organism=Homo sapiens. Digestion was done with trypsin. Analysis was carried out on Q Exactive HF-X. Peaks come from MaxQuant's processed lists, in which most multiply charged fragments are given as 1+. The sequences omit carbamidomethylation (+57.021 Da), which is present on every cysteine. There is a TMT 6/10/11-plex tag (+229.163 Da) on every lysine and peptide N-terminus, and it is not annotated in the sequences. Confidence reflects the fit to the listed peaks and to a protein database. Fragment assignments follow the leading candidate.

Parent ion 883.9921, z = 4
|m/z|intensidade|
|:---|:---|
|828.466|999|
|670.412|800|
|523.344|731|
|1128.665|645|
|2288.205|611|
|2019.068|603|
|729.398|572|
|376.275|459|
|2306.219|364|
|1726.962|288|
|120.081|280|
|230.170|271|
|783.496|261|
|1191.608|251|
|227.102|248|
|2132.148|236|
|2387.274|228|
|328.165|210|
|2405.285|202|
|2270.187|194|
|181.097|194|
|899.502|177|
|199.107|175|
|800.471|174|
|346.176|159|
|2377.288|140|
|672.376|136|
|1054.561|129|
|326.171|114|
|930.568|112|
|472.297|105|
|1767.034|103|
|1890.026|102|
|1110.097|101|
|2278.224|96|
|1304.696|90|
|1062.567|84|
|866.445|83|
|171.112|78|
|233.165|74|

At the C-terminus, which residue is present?
K, lysine.

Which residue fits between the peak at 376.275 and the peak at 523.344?
Subtraction gives 147.069, which matches the residue mass of phenylalanine (F) (147.068).

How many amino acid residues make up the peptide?
Length: 25 residues.

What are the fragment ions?
376.275 (y1 +K), 523.344 (y2 +F), 670.412 (y3 +F), 783.496 (y4 +L), 930.568 (y5 +F), 1128.665 (y7 +PT), 472.297 (b2 +LE), 672.376 (b4 +AE), 729.398 (b5 +G), 828.466 (b6 +V), 1054.561 (b8 +PE), 1726.962 (b12), 1890.026 (b13 +Y), 2019.068 (b14 +E), 2132.148 (b15 +I), 1110.097 (b16 2+ +S), 2306.219 (b17 +S), 2405.285 (b18 +V), 2288.205 (b17-H2O), 2387.274 (b18-H2O), 800.471 (a6), 2278.224 (a17), 2377.288 (a18), 171.112 (internal PT-CO), 181.097 (internal PT-H2O), 199.107 (internal PT), 227.102 (internal PE), 326.171 (internal VPE), 328.165 (internal PTF-H2O), 346.176 (internal PTF), 899.502 (internal PEVSEK), 120.081 (immonium F), 230.170 (cleaved tag)

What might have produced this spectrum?
LEAEGVPEVSEKYEISSVPTFLFFK
Confidence in the match: 0.99

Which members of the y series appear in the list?
y1, y2, y3, y4, y5 and y7.

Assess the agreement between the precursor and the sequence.
m/z (calc) = 883.9913; error = +0.9 ppm.

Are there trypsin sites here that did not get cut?
Missed sites: 1, after K12.

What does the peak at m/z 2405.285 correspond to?
That peak, m/z 2405.285, is b18: the first 18 residues (LEAEGVPEVSEKYEISSV), charge 1+.